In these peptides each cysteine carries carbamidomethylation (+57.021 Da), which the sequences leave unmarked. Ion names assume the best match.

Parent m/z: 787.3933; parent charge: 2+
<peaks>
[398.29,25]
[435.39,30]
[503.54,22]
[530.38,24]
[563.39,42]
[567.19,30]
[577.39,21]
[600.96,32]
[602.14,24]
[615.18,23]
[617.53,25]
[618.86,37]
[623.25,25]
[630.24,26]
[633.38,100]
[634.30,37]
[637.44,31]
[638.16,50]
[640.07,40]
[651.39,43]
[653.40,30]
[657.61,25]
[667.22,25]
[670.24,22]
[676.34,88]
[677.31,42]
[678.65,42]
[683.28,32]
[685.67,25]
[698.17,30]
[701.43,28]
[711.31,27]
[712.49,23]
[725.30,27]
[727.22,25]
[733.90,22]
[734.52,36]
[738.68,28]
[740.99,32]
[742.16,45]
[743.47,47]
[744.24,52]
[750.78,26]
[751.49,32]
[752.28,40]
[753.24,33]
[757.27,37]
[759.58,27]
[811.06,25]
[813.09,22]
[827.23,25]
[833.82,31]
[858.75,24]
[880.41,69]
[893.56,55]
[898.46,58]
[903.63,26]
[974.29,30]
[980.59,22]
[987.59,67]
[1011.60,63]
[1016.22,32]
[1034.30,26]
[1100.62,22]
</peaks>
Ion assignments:
y5+: 563.39
y6+: 676.34
b9+: 898.46
b10+: 1011.60
b6-H2O+: 653.40
y6+ iso1: 677.31
Candidate sequences:
- TVPLEMAGVISEEAQ | 0.90
Error: +1.0 ppm; Backbone bonds with an ion: 2 of 14; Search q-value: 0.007; Protein's organism: Trypanosoma cruzi; Precursor neutral mass: 1572.772 Da

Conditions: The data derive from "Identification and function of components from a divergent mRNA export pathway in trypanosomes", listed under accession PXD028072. The origin of the sample is Trypanosoma cruzi Dm28c. Conditions of this sample: strain: Dm28c; genotype: wild type. Proteins were proteolysed with trypsin. Measured on LTQ Orbitrap XL ETD. Fragments were measured at unit resolution, so match them within 0.5 m/z.